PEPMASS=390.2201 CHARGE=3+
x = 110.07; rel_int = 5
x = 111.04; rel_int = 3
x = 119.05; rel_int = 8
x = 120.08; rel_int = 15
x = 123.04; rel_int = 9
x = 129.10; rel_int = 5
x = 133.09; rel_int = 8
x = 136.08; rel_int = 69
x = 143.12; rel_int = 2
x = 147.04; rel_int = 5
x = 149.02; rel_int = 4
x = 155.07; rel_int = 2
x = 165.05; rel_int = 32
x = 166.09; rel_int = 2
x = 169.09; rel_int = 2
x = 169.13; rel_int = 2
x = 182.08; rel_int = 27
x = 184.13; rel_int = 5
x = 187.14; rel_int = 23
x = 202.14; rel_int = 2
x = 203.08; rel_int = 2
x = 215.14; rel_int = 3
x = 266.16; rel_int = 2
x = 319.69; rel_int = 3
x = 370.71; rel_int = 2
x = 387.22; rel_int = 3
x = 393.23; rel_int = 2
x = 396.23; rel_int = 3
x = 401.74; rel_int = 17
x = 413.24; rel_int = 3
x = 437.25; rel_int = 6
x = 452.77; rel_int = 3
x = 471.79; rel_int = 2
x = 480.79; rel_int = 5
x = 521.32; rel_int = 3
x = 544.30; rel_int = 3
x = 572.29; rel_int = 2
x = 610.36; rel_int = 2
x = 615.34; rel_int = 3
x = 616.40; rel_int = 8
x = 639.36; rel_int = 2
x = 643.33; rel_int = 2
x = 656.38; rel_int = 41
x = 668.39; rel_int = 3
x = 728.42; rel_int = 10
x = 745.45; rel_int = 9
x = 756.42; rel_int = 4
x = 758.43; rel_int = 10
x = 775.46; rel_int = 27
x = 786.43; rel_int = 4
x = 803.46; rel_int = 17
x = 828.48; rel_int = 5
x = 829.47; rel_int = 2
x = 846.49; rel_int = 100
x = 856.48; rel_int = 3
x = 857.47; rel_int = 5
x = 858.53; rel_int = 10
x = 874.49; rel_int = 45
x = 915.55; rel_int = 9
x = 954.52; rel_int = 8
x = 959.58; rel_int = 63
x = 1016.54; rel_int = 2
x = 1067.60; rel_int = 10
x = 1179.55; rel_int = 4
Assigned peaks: y1 (182.08), y6++ (413.24), y7 (954.52), y8 (1067.60), b2 (215.14), b5 (656.38), b6 (803.46), b7 (874.49), b5-NH3 (639.36), b5-H2O++ (319.69), b6-NH3 (786.43), b6-H2O++ (393.23), b7-H2O (856.48), b7-NH3 (857.47), a2 (187.14), a6 (775.46), a7 (846.49), F immonium (120.08), Y immonium (136.08)
Rank 1: TLERRFAIY
Confidence: 99%
PTMs: none
Formula: C54H85N15O14
Monoisotopic mass: 1167.6400 Da
Precursor error: -1.3 ppm
Share of listed intensity explained: 58%
Protein's organism: Homo sapiens
Neutral mass: 1167.638 Da
Residues the ladder does not order: none

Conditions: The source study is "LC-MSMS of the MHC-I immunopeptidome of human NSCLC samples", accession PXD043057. The origin of the sample is Homo sapiens. The sample: material: lung tumor tissue; clinical group: non-small cell lung carcinoma; extract: MHC class I immunoprecipitation (W6/32), eluted peptides. Enzyme field: none; sample not digested. Spectra were acquired on orbitrap.